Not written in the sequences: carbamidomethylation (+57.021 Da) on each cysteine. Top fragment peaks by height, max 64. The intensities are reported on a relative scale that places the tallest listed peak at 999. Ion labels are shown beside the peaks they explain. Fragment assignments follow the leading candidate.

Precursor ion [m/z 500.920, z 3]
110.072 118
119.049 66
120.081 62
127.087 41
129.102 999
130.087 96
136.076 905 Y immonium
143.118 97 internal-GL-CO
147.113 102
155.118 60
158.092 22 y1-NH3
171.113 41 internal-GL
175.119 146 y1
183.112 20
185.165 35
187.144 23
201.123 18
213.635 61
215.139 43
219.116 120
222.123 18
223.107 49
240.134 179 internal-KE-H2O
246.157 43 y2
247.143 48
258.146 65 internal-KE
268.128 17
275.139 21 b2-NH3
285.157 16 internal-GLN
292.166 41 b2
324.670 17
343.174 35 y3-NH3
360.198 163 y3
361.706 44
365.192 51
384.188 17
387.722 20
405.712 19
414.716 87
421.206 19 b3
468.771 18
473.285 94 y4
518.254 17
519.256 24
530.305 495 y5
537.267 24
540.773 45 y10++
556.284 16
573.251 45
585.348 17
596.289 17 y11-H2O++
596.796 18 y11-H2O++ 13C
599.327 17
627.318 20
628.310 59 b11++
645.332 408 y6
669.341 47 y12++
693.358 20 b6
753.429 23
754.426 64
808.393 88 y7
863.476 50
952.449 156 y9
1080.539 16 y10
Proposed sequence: YKEKGSYN[+0.9840]GLNAR
Est. probability: 99%
Modified residues: deamidation on N8 | Intensity explained: 56% | Cleavages seen: 11 of 12 | Precursor neutral mass: 1499.738 Da | Order not shown by the fragments: G5-S6

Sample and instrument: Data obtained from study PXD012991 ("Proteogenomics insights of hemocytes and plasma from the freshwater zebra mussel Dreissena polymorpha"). Origin (species): Dreissena polymorpha. The protein sample was treated with trypsin for digestion. Mass spectrometer: Q Exactive.